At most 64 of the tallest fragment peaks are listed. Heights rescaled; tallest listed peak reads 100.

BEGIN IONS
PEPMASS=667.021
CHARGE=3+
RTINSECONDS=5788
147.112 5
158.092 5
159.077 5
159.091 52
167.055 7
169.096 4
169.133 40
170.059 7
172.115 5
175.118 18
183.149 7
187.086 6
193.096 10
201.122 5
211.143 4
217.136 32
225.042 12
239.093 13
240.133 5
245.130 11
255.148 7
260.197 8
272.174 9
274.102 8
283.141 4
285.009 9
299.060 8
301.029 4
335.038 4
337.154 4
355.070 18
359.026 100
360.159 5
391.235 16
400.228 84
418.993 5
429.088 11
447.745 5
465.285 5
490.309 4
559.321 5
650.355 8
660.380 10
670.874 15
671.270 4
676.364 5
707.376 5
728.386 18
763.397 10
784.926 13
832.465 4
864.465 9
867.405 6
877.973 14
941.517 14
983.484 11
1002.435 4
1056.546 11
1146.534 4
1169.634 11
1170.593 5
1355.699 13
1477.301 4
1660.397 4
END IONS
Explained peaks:
175.12 y1
400.23 y4
670.87 y12 2+
728.39 y13 2+
784.93 y14 2+
877.97 y15 2+
245.13 b2
158.09 y1-NH3
864.47 y8-NH3
217.14 a2
650.36 int(PLRDPA)
159.09 Imm-W
Best candidate: LMWIDFQLAPLRDPAGR
ID confidence: 90%
Molecular formula: C92H143N25O23S
Intensity explained: 36%
Bond coverage: 6 of 16
Protein match: Oxygen sensor histidine kinase NreB (NITMOv2_2759, A0A0K2GE79)
Precursor neutral mass: 1998.041 Da
Order not fixed by the main ion series: L1-M2, F6-D13, P14-G16
Probable co-eluting peptide: MLDASSTFYGYSADVMLK/3 at m/z 666.97, with y1 147.11, y2 260.20, b3 360.16, y3 391.24, y6 676.36, y7 763.40, y9 983.48

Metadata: Derived from Nitrospira moscoviensis. Recorded for this sample: run type: fraction series; strain: M-1; genome: NZ_CP011801.1; material: cells; medium: NOB mineral salts medium with nitrite; setting: membrane bioreactor, steady state; extract: soluble protein fraction, high pH reversed-phase fractionated; fraction: high pH fraction 8. The protease used was trypsin. Instrument for these spectra: Q Exactive.